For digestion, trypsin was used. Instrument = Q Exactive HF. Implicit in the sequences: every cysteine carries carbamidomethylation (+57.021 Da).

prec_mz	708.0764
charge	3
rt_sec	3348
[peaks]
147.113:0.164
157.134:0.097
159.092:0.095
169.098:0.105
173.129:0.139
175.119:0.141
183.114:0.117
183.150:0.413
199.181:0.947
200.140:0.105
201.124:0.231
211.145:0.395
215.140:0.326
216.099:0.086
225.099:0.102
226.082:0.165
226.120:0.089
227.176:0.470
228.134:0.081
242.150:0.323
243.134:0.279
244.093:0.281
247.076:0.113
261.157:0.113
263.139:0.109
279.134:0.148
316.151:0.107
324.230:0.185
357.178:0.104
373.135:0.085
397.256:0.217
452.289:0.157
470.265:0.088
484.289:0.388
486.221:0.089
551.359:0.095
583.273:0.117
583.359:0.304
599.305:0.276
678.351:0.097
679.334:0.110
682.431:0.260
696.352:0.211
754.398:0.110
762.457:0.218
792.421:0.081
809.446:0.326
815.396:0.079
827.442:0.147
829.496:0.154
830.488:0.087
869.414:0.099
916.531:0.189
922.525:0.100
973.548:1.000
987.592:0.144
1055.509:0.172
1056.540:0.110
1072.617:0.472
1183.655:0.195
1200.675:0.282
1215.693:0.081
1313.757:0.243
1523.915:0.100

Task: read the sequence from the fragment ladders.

Given a precursor m/z of 708.0764 and a charge of 3+, the neutral mass equals 2121.207 Da.

y ladder, starting at 19.018 for water plus a proton, read from the C-terminus:
y1 147.113: +128.095 = K
y3 397.256: +250.143 = a gap (could be H + L/I, in either order)
y4 484.289: +87.033 = S
y5 583.359: +99.070 = V
y6 682.431: +99.072 = V
y7 829.496: +147.065 = F
y8 916.531: +87.035 = S
y9 973.548: +57.017 = G
y10 1072.617: +99.069 = V
y11 1200.675: +128.058 = Q
y12 1313.757: +113.082 = L/I
Delta (MH+ - last y): 808.46 = a stretch that the mass alone does not identify

b-ion series, N-terminus onward, starting at 1.007 (a proton):
b2 227.176: +226.169 = perhaps L/I + L/I
b4 470.265: +243.089 = a gap (could be D + Q, or E + N, or G + W, in either order)
b5 599.305: +129.040 = E
b6 696.352: +97.047 = P
b7 809.446: +113.094 = L/I
b8 922.525: +113.079 = L/I

That gives {226.169}{243.089}EPLLQVGSFVVS{250.143}K; these steps do not settle the rest. Any L could be I.

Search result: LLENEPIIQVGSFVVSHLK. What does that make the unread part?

The gap of 226.169 is LL, calculated 226.168.
The gap of 243.089 is EN, calculated 243.086.
The gap of 250.143 is HL, calculated 250.143.
The whole peptide comes to 2121.183 Da, against 2121.207 measured.

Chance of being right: 0.99
Assignments:
147.113	y1
183.150	internal-PI-CO
199.181	a2
200.140	internal-QV-CO
211.145	internal-PI
215.140	internal-LE-CO
216.099	internal-EN-CO
225.099	internal-SH
226.082	internal-EN-H2O
227.176	b2
228.134	internal-QV
242.150	internal-IQ
243.134	internal-LE
244.093	internal-EN
324.230	internal-PII
357.178	internal-LEN
373.135	internal-ENE
397.256	y3
452.289	internal-PIIQ
470.265	b4
484.289	y4
486.221	internal-LENE
551.359	internal-PIIQV
583.359	y5
599.305	b5
678.351	b6-H2O
679.334	b6-NH3
682.431	y6
696.352	b6
762.457	y14 2+
792.421	b7-NH3
809.446	b7
829.496	y7
916.531	y8
922.525	b8
973.548	y9
1072.617	y10
1183.655	y11-NH3
1200.675	y11
1313.757	y12
1523.915	y14